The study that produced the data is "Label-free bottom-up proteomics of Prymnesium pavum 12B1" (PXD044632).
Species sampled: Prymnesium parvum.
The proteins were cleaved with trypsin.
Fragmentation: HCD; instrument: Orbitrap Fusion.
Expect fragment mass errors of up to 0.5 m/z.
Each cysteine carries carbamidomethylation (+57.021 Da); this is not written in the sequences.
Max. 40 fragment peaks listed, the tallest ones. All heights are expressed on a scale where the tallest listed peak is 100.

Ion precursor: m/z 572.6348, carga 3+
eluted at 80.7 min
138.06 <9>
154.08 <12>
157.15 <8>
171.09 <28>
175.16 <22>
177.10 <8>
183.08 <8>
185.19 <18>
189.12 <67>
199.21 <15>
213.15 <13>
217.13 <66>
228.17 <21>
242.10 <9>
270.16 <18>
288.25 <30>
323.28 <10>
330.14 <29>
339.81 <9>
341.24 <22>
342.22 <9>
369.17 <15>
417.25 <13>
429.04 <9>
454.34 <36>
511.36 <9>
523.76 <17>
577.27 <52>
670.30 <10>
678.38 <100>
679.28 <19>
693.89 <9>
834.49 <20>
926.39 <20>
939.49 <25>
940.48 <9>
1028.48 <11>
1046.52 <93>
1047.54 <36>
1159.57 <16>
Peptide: SELVKIPDGVTCEIR
How sure: confident
Elemental formula: C73H126N20O25S
Matched intensity: 71%
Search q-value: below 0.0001
Protein match: Large ribosomal subunit protein uL6 alpha-beta domain-containing protein (AB1Y20_003292, A0AB34JEE3)
Protein positions: 7-21
Protein's organism: Prymnesium parvum
Neutral mass: 1714.883 Da
Residues the ladder does not order: S1-E2, V4-K5, P7-D8
What each peak is: 678.38 (y5), 1046.52 (y9), 189.12 (a2), 217.13 (b2), 577.27 (y4), 1047.54 (y9 isotope), 288.25 (y2), 330.14 (b3), 939.49 (b9), 175.16 (y1), 834.49 (y7), 679.28 (y5 isotope), 270.16 (y2-H2O or b5-H2O++), 523.76 (y9++), 1159.57 (y10), 417.25 (y3), 1028.48 (y9-H2O), 670.30 (b6), 339.81 (y5++), 940.48 (b9 isotope), 693.89 (y12++), 157.15 (y1-H2O)